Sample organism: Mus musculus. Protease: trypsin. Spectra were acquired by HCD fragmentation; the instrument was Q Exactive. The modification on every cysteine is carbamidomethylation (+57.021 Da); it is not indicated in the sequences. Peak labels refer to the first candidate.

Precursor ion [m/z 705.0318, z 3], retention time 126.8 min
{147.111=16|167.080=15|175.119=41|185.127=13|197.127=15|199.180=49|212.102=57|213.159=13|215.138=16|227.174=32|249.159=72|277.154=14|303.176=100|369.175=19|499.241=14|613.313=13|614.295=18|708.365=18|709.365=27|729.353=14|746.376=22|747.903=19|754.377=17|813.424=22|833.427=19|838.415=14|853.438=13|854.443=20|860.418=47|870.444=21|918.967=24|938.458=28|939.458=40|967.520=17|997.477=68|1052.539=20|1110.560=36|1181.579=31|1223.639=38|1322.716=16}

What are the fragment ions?
175.119 y1 | 303.176 y2 | 746.376 y6 | 860.418 y7 | 997.477 y8 | 499.241 y8++ | 1110.560 y9 | 1223.639 y10 | 1322.716 y11 | 747.903 y13++ | 813.424 y14++ | 870.444 y15++ | 918.967 y16++ | 277.154 b2 | 729.353 y6-NH3 | 249.159 a2 | 199.180 internal LL-CO | 212.102 internal PN | 213.159 internal VL | 227.174 internal LL | 614.295 internal PNMTAV

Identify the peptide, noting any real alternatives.
LYPNMTAVLLHNSQLDQR (confidence 99%)

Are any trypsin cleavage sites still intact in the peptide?
The peptide contains none.

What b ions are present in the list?
b2.

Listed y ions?
y1, y2, y6, y7, y8, y9, y10, y11, y13, y14, y15 and y16.